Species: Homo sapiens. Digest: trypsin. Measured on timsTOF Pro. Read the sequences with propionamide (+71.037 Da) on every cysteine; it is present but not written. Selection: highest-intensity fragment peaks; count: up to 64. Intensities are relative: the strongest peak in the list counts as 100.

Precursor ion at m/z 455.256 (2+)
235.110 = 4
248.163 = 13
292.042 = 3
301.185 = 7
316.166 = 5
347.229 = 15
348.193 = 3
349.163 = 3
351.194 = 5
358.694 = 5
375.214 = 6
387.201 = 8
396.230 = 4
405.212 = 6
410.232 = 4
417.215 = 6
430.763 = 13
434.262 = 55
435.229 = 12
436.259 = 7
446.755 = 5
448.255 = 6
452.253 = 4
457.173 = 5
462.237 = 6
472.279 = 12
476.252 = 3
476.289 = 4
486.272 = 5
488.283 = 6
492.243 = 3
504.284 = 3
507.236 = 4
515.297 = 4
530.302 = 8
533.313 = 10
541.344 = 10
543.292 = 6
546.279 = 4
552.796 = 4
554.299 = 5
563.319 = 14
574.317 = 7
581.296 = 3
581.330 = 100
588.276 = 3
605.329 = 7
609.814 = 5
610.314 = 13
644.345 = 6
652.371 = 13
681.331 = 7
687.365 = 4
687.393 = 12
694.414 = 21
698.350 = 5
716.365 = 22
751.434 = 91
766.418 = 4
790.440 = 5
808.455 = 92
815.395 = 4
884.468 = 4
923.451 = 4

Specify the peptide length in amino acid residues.
9 residues in total.

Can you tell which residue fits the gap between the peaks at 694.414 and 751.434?
The gap amounts to 57.020; the matching residue is glycine (G) at residue mass 57.021.

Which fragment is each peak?
248.163 y2 +TK, 347.229 y3 +V, 434.262 y4 +S, 581.330 y5 +F, 694.414 y6 +I, 751.434 y7 +G, 808.455 y8 +G, 476.252 b5, 563.319 y5-18, 790.440 y8-18, 644.345 b7-18, 448.255 a5, 235.110 internal FS, 348.193 internal IFS, 405.212 internal GIFS

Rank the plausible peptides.
- TGGIFSVTK (prob. 0.99)

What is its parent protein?
Transmembrane protein 263 (TMEM263, Q8WUH6), residues 39 to 47.

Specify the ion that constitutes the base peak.
The signal at m/z 581.330 corresponds to y5, namely the last 5 residues (FSVTK), charge 1+.

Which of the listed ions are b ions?
b5.